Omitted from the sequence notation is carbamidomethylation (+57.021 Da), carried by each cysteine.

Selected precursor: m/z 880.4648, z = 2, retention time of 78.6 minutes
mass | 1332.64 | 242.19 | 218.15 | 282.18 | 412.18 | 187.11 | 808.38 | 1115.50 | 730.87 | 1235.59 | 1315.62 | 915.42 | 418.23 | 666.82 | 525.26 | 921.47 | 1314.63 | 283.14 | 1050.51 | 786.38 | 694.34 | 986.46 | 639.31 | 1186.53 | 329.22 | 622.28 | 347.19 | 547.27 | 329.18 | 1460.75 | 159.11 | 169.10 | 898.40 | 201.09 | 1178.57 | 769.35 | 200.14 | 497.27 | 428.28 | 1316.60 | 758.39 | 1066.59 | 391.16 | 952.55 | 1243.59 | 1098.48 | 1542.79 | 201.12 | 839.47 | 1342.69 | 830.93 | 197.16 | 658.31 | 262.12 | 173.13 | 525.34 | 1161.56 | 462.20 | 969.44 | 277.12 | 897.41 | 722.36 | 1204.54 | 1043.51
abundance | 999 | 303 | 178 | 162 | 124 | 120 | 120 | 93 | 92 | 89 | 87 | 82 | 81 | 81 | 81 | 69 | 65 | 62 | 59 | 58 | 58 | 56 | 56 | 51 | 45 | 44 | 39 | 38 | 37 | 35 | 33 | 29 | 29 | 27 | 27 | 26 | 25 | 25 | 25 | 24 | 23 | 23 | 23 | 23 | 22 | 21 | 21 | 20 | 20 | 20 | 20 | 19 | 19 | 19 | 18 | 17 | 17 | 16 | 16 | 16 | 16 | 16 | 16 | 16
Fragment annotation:
218.15,y2
347.19,y3
418.23,y4
547.27,y5
694.34,y6
808.38,y7
921.47,y8
1050.51,y9
1178.57,y10
1235.59,y11
1332.64,y12
666.82,y12^2
1460.75,y13
730.87,y13^2
830.93,y15^2
187.11,b2
428.28,b4
525.34,b5
839.47,b8
952.55,b9
1066.59,b10
1342.69,b12
1542.79,b14
200.14,y2-H2O
201.12,y2-NH3
329.18,y3-H2O
1314.63,y12-H2O
1315.62,y12-NH3
658.31,y12-NH3^2
722.36,y13-NH3^2
169.10,b2-H2O
282.18,b3-H2O
159.11,a2
201.09,int EA
242.19,int LK
262.12,int NF
277.12,int FE
283.14,int PGQ
329.22,int SLK
391.16,int NFE
412.18,int PGQE
462.20,int NFEA
639.31,int PGQEIN
Best hit: VSLKPGQEINFEAEAK [secure]
PTMs: none
Chemical formula: C78H126N20O26
Share of listed intensity explained: 82%
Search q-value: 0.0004
From protein: Large ribosomal subunit protein uL23 (rplW, Q1LI39)
Observed mass: 1758.915 Da
Cleavage: one end was not made by the enzyme
Residues whose order the peaks leave open: A15-K16

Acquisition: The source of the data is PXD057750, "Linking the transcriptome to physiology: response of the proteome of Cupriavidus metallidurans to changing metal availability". The sample was obtained from Cupriavidus metallidurans CH34. Sample details: medium: Tris-buffered mineral salt medium with sodium gluconate. The digest was prepared with trypsin. The fragmentation method was HCD, and the measurements were made on Orbitrap Exploris 480.